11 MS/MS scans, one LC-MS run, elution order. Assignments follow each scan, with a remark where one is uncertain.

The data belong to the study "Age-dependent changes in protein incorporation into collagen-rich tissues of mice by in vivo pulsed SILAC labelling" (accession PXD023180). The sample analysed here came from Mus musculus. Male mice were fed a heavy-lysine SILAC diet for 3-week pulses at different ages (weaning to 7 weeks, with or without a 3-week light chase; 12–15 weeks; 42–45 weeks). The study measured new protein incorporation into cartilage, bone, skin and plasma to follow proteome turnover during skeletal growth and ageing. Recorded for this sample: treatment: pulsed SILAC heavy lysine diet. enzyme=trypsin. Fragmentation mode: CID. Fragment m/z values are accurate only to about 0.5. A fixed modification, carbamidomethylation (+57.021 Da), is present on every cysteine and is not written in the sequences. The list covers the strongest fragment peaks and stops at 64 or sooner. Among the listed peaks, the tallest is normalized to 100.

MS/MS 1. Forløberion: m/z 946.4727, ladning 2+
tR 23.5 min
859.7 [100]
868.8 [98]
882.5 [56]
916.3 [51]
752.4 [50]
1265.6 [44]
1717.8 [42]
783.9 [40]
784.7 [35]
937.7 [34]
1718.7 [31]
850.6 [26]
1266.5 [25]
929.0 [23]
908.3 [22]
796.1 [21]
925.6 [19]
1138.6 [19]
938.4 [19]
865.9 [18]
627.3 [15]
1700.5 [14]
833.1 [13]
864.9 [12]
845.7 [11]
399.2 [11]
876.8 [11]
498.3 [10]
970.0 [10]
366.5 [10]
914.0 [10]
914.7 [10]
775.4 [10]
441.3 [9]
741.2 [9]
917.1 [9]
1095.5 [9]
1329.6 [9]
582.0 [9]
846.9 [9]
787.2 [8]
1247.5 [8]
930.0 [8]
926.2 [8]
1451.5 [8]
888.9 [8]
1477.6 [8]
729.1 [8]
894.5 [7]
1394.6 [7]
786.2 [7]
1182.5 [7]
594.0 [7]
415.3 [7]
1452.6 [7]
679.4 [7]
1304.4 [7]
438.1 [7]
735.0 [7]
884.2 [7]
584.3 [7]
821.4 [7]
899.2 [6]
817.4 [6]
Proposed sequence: RGARGEP(ox)GPSGLP(ox)GPP(ox)GER (confidence 30%); else another sequence or form (confidence 70%)
Identified fragments:
ion	m/z
y7	741.2
y11	1095.5
y13 +P(ox)G	1265.6
y14 +E	1394.6
y15 +G	1451.5
y18²⁺ +GAR	868.8
b4	441.3
b5 +G	498.3
b6 +E	627.3
b18	1717.8
b18²⁺ or y18-H2O²⁺	859.7
y13-H2O or b13-NH3	1247.5
precursor-H2O²⁺	937.7
y13 iso1	1266.5
y15 iso1	1452.6
b18 iso1	1718.7

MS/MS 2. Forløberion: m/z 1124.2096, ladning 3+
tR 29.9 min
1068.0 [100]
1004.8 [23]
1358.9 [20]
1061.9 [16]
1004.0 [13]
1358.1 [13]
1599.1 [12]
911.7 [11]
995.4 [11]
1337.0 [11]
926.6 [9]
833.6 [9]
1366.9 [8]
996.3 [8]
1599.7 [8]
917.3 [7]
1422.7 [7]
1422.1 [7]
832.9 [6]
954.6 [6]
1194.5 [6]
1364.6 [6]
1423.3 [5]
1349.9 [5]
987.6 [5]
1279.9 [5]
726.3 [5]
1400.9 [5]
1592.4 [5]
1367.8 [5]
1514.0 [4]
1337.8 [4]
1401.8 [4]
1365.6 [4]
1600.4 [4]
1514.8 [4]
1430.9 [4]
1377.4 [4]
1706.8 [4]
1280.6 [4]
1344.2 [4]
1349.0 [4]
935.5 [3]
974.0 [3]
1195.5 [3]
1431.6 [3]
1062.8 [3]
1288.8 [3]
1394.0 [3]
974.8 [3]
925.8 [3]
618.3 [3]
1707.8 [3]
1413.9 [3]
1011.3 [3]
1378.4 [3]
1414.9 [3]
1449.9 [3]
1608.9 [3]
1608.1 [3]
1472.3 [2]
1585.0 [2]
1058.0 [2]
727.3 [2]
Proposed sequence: GIP(ox)GAVGAP(ox)GPAGASGDRGEAGAAGPSGPAGPRGSP(ox)GER (confidence 35%); else another sequence or form (confidence 65%)
Identified fragments:
ion	m/z
y6	618.3
y19²⁺	832.9
y22²⁺ +RGE	1004.0
y31²⁺	1366.9
y31³⁺	911.7
y33²⁺ +GA	1430.9
b17	1364.6
b20 +RGE	1706.8
b38²⁺	1599.1
y22-H2O²⁺ or y22-NH3²⁺	995.4
y31-H2O²⁺ or y31-NH3²⁺	1358.1
b17 iso1	1365.6
b20 iso1	1707.8

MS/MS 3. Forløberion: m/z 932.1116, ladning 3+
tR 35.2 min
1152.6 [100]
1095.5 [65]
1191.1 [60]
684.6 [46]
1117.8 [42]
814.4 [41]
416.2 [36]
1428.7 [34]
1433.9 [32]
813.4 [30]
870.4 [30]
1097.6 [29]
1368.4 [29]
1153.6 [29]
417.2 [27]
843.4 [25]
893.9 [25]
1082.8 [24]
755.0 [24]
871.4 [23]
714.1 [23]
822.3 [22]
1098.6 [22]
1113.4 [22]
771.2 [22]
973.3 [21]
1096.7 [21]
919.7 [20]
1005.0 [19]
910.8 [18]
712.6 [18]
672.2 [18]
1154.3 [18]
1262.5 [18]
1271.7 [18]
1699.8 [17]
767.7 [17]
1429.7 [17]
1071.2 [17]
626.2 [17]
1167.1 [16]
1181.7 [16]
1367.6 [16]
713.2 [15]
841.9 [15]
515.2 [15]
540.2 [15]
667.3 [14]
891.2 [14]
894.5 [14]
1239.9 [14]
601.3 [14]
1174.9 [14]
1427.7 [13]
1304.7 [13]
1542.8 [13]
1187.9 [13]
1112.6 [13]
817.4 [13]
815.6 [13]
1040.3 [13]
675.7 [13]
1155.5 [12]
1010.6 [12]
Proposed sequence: GNP(ox)GSRGENGPTGAVGFAGPQGPDGQP(ox)GVK (confidence 35%); else another sequence or form (confidence 65%)
Identified fragments:
ion	m/z
y4	416.2
y6 +GQ	601.3
y8 +PD	813.4
y9 +G	870.4
y11 +PQ	1095.5
y12 +G	1152.6
y15 +GFA	1427.7
b8	771.2
b15	1367.6
b15²⁺	684.6
b19	1699.8
b24²⁺	1097.6
y16-H2O²⁺	755.0
y12 iso1	1153.6

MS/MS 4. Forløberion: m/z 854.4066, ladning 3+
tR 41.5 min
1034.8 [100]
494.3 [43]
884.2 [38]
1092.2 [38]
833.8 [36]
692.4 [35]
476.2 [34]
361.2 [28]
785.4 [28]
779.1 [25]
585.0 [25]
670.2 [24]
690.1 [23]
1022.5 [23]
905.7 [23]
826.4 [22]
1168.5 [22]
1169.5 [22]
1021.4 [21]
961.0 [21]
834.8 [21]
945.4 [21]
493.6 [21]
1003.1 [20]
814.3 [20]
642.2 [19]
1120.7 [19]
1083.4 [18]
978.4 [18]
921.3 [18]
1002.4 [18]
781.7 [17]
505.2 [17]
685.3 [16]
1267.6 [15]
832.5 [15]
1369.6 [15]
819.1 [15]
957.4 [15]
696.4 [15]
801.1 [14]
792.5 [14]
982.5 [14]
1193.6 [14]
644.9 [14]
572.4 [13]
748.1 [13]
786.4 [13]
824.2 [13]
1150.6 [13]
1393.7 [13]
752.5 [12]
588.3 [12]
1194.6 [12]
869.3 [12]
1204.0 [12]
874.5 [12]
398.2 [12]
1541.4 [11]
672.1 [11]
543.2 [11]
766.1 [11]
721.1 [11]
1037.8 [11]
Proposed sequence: K(+6)PFDPENTEEAEFHVDESTTVK(+6) (confidence 99%)
Modified residues: a heavy SILAC label on K1 and a heavy SILAC label on K22 | Chemical formula: C99[13C]12H165N27O42 | Share of listed intensity explained: 46% | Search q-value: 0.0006 | Residues the ladder does not order: K1-F3, P5-E6, N7-T8, A11-E12, E17-K22
Identified fragments:
ion	m/z
y6	670.2
y7 +D	785.4
y8 +V	884.2
y9 +H	1021.4
y10 +F	1168.5
y10²⁺	585.0
y12²⁺ +AE	685.3
y14²⁺ +EE	814.3
y14³⁺	543.2
y16²⁺ +NT	921.3
y18²⁺ +PE	1034.8
y18³⁺	690.1
y19²⁺ +D	1092.2
b4	494.3
b10	1193.6
b12 +AE	1393.7
y10-H2O	1150.6
b4-H2O	476.2
a6	692.4
b3-H2O or b6²⁺	361.2
y7 iso1	786.4
b10 iso1	1194.6

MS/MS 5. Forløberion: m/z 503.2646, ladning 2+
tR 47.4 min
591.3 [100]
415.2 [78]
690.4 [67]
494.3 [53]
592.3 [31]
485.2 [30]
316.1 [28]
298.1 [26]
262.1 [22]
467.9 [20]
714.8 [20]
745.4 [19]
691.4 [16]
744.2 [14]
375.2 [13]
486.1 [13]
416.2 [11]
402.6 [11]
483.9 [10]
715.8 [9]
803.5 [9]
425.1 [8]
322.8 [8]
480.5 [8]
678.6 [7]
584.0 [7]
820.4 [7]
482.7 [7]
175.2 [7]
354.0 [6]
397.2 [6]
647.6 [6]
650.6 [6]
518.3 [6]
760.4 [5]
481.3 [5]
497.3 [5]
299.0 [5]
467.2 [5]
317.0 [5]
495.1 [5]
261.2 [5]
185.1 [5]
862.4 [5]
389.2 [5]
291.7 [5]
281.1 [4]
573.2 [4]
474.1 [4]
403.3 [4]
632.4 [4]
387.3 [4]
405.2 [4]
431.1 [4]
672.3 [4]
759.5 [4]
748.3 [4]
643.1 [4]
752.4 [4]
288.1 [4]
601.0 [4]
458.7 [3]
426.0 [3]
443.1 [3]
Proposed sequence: DSLVSQ(deam)LSR (confidence 98%)
Modified residues: deamidation on Q6 | Chemical formula: C41H72N12O17 | Share of listed intensity explained: 60% | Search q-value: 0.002 | Residues the ladder does not order: D1-S2, S5-Q6, S8-R9
Identified fragments:
ion	m/z
y2 +SR	262.1
y3 +L	375.2
y5 +SQ(deam)	591.3
y6 +V	690.4
y7 +L	803.5
b3 +DSL	316.1
b4 +V	415.2
b7 +SQ(deam)L	744.2
y5-H2O	573.2
y6-H2O	672.3
b2-H2O	185.1
b3-H2O	298.1
b4-H2O	397.2
a3	288.1
precursor-H2O²⁺	494.3
b4 iso1	416.2
y5 iso1	592.3
y6 iso1	691.4

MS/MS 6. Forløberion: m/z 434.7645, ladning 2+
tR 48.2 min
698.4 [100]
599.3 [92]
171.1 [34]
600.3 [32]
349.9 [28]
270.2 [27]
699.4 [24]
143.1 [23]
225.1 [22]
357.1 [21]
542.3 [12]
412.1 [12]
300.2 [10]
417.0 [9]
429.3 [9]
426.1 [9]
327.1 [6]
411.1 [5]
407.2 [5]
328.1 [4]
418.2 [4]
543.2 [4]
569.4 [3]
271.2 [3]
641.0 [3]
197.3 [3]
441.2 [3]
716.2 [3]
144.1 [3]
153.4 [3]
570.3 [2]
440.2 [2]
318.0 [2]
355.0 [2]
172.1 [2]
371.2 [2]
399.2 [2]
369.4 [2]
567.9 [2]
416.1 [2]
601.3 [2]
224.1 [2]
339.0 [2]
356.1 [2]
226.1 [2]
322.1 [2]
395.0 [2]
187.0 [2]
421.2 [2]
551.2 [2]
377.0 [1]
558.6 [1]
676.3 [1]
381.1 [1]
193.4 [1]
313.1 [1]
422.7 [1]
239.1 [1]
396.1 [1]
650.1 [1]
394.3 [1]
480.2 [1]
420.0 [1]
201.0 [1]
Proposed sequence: GLVGIEFK(+6) (confidence 99%)
Modified residues: a heavy SILAC label on K8 | Chemical formula: C35[13C]6H67N9O11 | Share of listed intensity explained: 73% | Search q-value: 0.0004 | Residues the ladder does not order: G1-L2
Identified fragments:
ion	m/z
y2 +FK(+6)	300.2
y3 +E	429.3
y4 +I	542.3
y5 +G	599.3
y6 +V	698.4
y6²⁺	349.9
b2 +GL	171.1
b3 +V	270.2
b4 +G	327.1
b5 +I	440.2
b6 +E	569.4
b7 +F	716.2
a2	143.1
precursor-H2O²⁺	426.1
y4 iso1	543.2
y5 iso1	600.3
y6 iso1	699.4

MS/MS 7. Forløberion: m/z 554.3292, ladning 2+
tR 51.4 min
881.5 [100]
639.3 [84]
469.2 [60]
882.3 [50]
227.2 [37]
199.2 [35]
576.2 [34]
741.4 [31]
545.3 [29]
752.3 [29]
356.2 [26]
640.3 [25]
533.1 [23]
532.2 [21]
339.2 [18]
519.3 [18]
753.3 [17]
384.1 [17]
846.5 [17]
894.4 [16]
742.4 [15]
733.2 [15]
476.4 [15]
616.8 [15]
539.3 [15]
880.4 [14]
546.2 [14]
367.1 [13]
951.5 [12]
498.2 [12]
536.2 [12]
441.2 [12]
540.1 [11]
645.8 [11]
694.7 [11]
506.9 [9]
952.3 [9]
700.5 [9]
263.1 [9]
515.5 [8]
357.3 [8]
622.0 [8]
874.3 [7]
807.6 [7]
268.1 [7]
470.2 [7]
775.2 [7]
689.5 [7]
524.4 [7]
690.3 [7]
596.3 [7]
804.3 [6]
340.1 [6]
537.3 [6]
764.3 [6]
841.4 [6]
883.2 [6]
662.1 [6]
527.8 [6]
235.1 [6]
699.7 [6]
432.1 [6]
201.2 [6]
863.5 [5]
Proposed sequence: IIELPFQNK(+6) (confidence 99%)
Modified residues: a heavy SILAC label on K9 | Chemical formula: C46[13C]6H84N12O14 | Share of listed intensity explained: 48% | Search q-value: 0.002 | Residues the ladder does not order: P5-Q7, N8-K9
Identified fragments:
ion	m/z
y5	639.3
y6 +L	752.3
y7 +E	881.5
b2 +II	227.2
b3 +E	356.2
b4 +L	469.2
b7 +PFQ	841.4
y7-H2O	863.5
a2	199.2
precursor-H2O²⁺	545.3
b3 iso1	357.3
b4 iso1	470.2
y5 iso1	640.3
y6 iso1	753.3
y7 iso1	882.3

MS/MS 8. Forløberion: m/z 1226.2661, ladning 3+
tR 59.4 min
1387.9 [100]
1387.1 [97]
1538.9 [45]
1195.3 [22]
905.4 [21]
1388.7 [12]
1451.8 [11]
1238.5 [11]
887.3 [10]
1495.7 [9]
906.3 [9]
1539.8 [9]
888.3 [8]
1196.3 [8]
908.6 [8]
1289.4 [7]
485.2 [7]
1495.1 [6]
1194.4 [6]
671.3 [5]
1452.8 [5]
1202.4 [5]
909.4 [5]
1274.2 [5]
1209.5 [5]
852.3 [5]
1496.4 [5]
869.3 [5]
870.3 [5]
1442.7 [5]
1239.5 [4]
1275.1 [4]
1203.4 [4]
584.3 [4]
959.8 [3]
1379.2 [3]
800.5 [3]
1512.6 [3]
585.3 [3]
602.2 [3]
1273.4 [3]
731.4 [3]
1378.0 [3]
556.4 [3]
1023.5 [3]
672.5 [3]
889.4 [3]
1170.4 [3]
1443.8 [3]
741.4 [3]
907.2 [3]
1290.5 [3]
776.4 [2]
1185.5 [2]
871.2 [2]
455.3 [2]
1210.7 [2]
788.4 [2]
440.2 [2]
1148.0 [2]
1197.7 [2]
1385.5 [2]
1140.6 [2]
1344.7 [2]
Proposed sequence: EEEDVSSEPEASPSADTTILFVK(+6)GEDFPANNIVK(+6) (confidence 90%)
Modified residues: a heavy SILAC label on K23 and a heavy SILAC label on K34 | Chemical formula: C147[13C]12H246N38O61 | Share of listed intensity explained: 34% | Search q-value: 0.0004 | Residues the ladder does not order: E1-V5, S6-E8, P9-A11, P13-K23, G24-E25, D26-K34
Identified fragments:
ion	m/z
y9	1023.5
y11 +GE	1209.5
y23²⁺	1238.5
y26²⁺ +PEA	1387.1
b5	602.2
b8 +SSE	905.4
b11 +PEA	1202.4
b12 +S	1289.4
b5-H2O	584.3
b6-H2O	671.3
b8-H2O	887.3
b8 iso1	906.3
b11 iso1	1203.4
b12 iso1	1290.5

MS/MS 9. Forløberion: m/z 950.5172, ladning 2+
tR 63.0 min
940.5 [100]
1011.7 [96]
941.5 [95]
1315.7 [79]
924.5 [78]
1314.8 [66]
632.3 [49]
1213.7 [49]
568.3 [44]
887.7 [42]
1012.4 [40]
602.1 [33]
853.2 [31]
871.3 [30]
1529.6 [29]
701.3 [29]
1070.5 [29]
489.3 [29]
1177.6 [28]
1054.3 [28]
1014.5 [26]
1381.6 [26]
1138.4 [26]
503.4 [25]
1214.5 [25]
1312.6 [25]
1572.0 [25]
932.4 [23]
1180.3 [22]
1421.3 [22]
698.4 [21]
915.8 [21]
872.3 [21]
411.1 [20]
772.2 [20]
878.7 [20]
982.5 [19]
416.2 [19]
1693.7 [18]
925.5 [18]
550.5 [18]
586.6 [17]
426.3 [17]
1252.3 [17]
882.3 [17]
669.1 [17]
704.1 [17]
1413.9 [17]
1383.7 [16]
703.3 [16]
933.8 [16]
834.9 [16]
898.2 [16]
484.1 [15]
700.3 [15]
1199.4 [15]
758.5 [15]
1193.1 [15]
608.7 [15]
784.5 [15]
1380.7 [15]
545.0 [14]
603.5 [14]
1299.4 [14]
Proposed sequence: NTISAVTW(ox)APAAVLGTVGR (confidence 75%); else another sequence or form (confidence 25%)
Identified fragments:
ion	m/z
y5	489.3
y7 +VL	701.3
y10 +PAA	940.5
y11 +A	1011.7
y12 +W(ox)	1213.7
y13 +T	1314.8
y14 +V	1413.9
y16 +SA	1572.0
b4	416.2
b6-H2O	568.3
y12 iso1	1214.5

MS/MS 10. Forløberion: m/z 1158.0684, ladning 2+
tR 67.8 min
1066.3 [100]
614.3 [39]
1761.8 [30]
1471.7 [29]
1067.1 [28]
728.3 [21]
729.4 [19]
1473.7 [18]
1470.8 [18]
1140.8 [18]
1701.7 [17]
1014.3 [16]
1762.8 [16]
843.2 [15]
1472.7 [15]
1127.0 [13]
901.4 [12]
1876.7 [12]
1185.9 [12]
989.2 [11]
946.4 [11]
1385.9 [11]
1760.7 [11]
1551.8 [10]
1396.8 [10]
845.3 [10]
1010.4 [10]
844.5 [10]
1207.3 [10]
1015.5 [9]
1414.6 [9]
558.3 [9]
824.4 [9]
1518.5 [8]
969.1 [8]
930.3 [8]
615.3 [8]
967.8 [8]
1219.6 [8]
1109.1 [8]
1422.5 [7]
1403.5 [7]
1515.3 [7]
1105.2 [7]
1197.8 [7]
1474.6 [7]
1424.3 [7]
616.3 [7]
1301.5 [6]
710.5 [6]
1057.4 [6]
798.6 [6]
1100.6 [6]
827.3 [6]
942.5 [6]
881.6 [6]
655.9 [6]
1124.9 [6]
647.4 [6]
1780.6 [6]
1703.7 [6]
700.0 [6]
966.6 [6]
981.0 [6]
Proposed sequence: LAPGTDPIQNFFAVDN(deam)GPGLDR (confidence 80%); else another sequence or form (confidence 20%)
Identified fragments:
ion	m/z
y6	614.3
y10	1014.3
y13 +NFF	1422.5
y16 +PIQ	1760.7
y20²⁺	1066.3
b12	1301.5
b14 +AV	1471.7
b16 +DN(deam)	1701.7
y8-NH3	827.3
y18²⁺ or b10-H2O	989.2
y6 iso1	615.3
y10 iso1	1015.5
b14 iso1	1472.7

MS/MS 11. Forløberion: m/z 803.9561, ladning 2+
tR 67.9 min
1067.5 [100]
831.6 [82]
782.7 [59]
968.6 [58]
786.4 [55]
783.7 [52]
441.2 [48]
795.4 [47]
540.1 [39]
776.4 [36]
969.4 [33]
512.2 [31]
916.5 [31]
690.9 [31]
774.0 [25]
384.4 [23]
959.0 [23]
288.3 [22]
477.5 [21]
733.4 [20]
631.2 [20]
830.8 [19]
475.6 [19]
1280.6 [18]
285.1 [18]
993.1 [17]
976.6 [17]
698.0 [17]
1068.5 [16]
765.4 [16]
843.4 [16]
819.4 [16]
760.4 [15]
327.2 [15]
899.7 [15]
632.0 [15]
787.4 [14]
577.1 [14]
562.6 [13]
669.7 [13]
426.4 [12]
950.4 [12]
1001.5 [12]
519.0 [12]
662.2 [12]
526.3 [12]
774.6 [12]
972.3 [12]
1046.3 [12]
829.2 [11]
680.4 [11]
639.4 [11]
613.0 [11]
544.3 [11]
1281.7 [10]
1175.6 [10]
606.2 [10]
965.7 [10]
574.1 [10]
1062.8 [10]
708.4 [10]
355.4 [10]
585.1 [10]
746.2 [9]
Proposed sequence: (carb)-GLLGGVVHTVQNTLR (confidence 90%)
Modified residues: carbamylation on the N-terminus | Chemical formula: C69H119N23O21 | Share of listed intensity explained: 39% | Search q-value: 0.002 | Residues the ladder does not order: G1-L3, T9-V10, Q11-T13, L14-R15
Identified fragments:
ion	m/z
y2 +LR	288.3
y5 +QNT	631.2
y7 +TV	831.6
y8 +H	968.6
y9 +V	1067.5
y12 +GGV	1280.6
b3 +(carb)-GLL	327.2
b4 +G	384.4
b5 +G	441.2
b6 +V	540.1
b7 +V	639.4
b8 +H	776.4
b10 +TV	976.6
a6	512.2
y9 iso1	1068.5
y12 iso1	1281.7